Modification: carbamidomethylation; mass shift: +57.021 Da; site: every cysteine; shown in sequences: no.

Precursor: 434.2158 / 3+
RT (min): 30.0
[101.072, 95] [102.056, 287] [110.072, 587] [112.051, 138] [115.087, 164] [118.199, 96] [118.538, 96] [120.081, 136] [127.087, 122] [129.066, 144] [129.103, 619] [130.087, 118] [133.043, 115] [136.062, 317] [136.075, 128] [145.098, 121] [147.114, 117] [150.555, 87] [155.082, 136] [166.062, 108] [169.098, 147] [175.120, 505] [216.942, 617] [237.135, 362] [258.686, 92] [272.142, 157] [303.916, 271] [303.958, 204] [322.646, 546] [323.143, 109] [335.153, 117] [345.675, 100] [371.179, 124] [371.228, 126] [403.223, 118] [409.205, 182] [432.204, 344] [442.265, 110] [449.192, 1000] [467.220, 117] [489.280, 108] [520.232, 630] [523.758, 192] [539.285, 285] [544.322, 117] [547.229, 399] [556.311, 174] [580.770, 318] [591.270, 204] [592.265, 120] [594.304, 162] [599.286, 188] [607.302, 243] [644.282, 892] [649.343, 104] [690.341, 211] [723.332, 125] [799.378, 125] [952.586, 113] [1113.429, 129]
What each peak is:
  175.120 y1
  432.204 y3
  547.229 y4
  644.282 y5
  322.646 y5^2
  371.228 b3
  442.265 b4
  556.311 b5
  539.285 b5-17
  102.056 imm. E
  133.043 imm. C(cam)
Best hit: KELANTPDCPR 0.99
Formula: C53H89N17O19S
Theoretical neutral mass: 1299.6241 Da
Mass error: +1.1 ppm
Backbone bonds with an ion: 7 of 10
Organism: Mus musculus
Precursor neutral mass: 1299.626 Da
Probably mixed in: VHPAMATAAGGCR/3 at m/z 433.54, with b2 237.135, y4 449.192, y5 520.232, y6 591.270, b6 607.302

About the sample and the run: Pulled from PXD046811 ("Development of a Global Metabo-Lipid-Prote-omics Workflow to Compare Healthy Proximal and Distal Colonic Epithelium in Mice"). Organism(s): Mus musculus. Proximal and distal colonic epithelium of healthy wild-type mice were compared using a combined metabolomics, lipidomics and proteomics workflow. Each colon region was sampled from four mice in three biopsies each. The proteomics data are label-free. Recorded for this sample: genotype: wild type; health: healthy. The peptides come from proteins digested with trypsin. Instrument: Q Exactive HF-X (fragmentation by HCD).